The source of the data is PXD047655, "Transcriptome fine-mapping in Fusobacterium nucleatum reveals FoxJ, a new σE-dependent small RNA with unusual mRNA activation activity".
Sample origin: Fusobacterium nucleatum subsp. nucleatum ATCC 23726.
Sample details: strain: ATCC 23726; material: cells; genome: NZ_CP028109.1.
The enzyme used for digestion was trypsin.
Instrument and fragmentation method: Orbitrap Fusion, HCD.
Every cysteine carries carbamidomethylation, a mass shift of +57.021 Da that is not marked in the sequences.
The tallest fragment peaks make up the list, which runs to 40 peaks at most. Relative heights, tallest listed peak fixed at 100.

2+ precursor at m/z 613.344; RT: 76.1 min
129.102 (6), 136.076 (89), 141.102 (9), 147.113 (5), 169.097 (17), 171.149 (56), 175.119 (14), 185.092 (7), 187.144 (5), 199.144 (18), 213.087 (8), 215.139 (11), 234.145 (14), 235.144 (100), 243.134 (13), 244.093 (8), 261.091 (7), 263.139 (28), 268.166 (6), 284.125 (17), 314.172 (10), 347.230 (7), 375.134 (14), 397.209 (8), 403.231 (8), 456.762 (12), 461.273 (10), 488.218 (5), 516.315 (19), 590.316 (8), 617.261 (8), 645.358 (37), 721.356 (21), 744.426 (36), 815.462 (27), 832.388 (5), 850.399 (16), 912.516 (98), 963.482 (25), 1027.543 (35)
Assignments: 175.12 = y1 +R, 403.23 = y3 +VE, 516.32 = y4 +I, 645.36 = y5 +E, 744.43 = y6 +V, 815.46 = y7 +A, 912.52 = y8 +P, 456.76 = y8(2+), 1027.54 = y9 +D, 199.14 = b2 +VV, 314.17 = b3 +D, 171.15 = a2, 141.10 = int(PA-28), 169.10 = int(PA), 185.09 = int(DP-28), 213.09 = int(DP), 215.14 = int(EI-28), 243.13 = int(EI), 268.17 = int(PAV), 284.13 = int(DPA), 397.21 = int(PAVE)
ID: VVDPAVEIVER
Est. probability: 0.99
Theoretical neutral mass: 1224.6714 Da | Bond coverage: 8 of 10 | Taxon: Fusobacterium nucleatum | Observed mass: 1224.673 Da | Order not shown by the fragments: V9-E10
Probable co-eluting peptide: YVLEMENISK (2+, m/z 613.31): 147.11 = y1, 234.15 = y2, 263.14 = b2, 347.23 = y3, 461.27 = y4, 590.32 = y5, 721.36 = y6, 850.40 = y7, 963.48 = y8